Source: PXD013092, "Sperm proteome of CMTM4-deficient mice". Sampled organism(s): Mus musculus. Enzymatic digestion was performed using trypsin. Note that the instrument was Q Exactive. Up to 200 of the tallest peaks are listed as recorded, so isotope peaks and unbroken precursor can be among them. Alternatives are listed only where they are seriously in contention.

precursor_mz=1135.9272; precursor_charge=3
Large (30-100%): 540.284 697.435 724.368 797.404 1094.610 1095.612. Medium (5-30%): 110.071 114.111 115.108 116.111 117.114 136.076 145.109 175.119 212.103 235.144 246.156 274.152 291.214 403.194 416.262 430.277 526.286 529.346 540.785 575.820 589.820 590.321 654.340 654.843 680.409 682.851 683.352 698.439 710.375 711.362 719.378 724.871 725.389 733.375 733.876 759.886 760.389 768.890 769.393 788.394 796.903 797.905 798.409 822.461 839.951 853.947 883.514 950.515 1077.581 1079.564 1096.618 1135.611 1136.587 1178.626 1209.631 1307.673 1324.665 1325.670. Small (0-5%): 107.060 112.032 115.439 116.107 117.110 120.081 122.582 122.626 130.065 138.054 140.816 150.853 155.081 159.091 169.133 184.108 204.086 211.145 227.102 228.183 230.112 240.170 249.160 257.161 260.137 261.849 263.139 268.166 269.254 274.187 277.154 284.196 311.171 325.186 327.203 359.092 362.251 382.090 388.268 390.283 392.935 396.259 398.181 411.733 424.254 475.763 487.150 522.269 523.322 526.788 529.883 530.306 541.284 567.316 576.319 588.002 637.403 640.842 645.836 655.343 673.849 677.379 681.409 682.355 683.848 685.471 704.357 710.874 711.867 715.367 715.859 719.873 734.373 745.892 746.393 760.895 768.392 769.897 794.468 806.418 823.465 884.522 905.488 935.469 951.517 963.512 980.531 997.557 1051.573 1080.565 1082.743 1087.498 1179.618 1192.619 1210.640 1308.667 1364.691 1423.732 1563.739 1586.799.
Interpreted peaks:
1094.610 y10
1095.612 y10 isotope
797.404 b12(2+)
697.435 y7
540.284 b6(2+)
724.368 b10-H2O(2+)
117.114 reporter ion
116.111 reporter ion
654.340 b8(2+)
797.905 b12(2+) isotope
682.851 b9(2+)
724.871 b10-H2O(2+) isotope
683.352 b9(2+) isotope
115.108 reporter ion
589.820 b7(2+)
654.843 b8(2+) isotope
175.119 y1
114.111 reporter ion
540.785 b6(2+) isotope
733.375 b10(2+)
212.103 internal-PN
1079.564 b6
136.076 immonium Y
759.886 b11-H2O(2+)
698.439 y7 isotope
768.890 b11(2+)
1096.618 y10 2nd isotope
822.461 b4
590.321 b7(2+) isotope
798.409 b12(2+) 2nd isotope
145.109 cleaved tag
733.876 b10(2+) isotope
788.394 b12-H2O(2+)
883.514 y8
680.409 y7-NH3
950.515 b5
769.393 b11(2+) isotope
1307.673 b8
760.389 b11-H2O(2+) isotope
235.144 internal-YV-CO
1178.626 b7
1324.665 y12
274.152 b1
853.947 b13(2+)
430.277 y4
403.194 b2
1209.631 y11
1325.670 y12 isotope
246.156 a1
1077.581 y10-NH3
475.763 b5(2+)
424.254 internal-PGIGV
997.557 y9
951.517 b5 isotope
769.897 b11(2+) 2nd isotope
1423.732 y13
120.081 immonium F
398.181 internal-PNW
794.468 a4
257.161 y2-NH3
274.187 y2
1192.619 y11-NH3
325.186 internal-PGIG
155.081 internal-PG
411.733 b4(2+)
980.531 y9-NH3
1364.691 b9
184.108 internal-PN-CO
249.160 internal-LY-CO
823.465 b4 isotope
268.166 internal-PGI
884.522 y8 isotope
1080.565 b6 isotope
263.139 internal-YV
541.284 b6(2+) 2nd isotope
1308.667 b8 isotope
760.895 b11-H2O(2+) 2nd isotope
1586.799 y14
683.848 b9(2+) 2nd isotope
159.091 immonium W
523.322 internal-PGIGVV
530.306 internal-K(itraq4)QE
1210.640 y11 isotope
673.849 b9-H2O(2+)
655.343 b8(2+) 2nd isotope
681.409 y7-NH3 isotope
734.373 b10(2+) 2nd isotope
284.196 internal-GLL
1051.573 a6
522.269 a3
230.112 internal-GTA
327.203 internal-GIGV
117.110 reporter ion
277.154 internal-LY
116.107 reporter ion
Candidate sequences:
1. (itraq4)-EEFK(itraq4)QEVEGTAGLLYVDDPNWPGIGVVR: 99%
Mods: an iTRAQ 4-plex tag on the N-terminus and an iTRAQ 4-plex tag on K4
Elemental formula: C149[13C]6H237N37[15N]2O47
Monoisotopic mass: 3404.7496 Da
Matched intensity: 80%
Bonds covered: 23 of 27
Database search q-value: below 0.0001
From protein: Pyridoxal-dependent decarboxylase domain-containing protein 1 (Pdxdc1, Q99K01)
Residues the ladder does not order: F3-K4, P22-I24, G25-V26